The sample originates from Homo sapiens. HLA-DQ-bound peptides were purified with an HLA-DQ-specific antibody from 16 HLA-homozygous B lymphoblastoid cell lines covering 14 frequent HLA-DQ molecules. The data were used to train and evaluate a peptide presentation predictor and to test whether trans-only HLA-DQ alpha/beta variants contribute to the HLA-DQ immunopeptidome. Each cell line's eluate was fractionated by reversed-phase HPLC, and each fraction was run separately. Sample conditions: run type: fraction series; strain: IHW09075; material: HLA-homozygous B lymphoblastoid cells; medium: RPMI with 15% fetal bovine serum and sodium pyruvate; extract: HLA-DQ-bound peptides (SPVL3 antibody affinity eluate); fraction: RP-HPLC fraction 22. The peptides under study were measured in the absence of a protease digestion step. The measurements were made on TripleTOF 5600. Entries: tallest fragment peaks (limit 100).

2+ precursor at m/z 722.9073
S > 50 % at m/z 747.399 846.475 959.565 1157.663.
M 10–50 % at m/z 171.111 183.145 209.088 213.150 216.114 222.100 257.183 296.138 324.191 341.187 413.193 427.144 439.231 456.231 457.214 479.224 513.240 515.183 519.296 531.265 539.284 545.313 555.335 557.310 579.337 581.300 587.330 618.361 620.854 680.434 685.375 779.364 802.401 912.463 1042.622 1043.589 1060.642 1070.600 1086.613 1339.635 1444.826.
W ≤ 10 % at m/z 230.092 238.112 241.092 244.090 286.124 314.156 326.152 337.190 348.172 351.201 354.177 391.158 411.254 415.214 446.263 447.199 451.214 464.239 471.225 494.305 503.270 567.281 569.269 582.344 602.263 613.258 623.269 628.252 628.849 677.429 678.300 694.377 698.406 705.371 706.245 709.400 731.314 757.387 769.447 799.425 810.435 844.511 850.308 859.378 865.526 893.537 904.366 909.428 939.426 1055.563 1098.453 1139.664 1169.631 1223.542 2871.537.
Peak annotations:
171.111 → y2-H2O
415.214 → y8-NH3++
519.296 → y5
579.337 → y11++
618.361 → y6
620.854 → y12-H2O++
628.849 → b12++
685.375 → b13++
698.406 → b7
747.399 → y7
846.475 → y8
959.565 → y9
1042.622 → y10-H2O
1043.589 → y10-NH3
1060.642 → y10
1139.664 → y11-H2O
1157.663 → y11
1169.631 → b11
1444.826 → p
Ranked matches:
  VSTPTLVEVSRSLG (0.99)
Theoretical neutral mass: 1443.7933 Da
Mass error: +4.7 ppm
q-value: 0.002
From protein: Albumin (ALB, P02769)
Location: 441-454
Species: Bos taurus
Order not shown by the fragments: V1-T3, S10-R11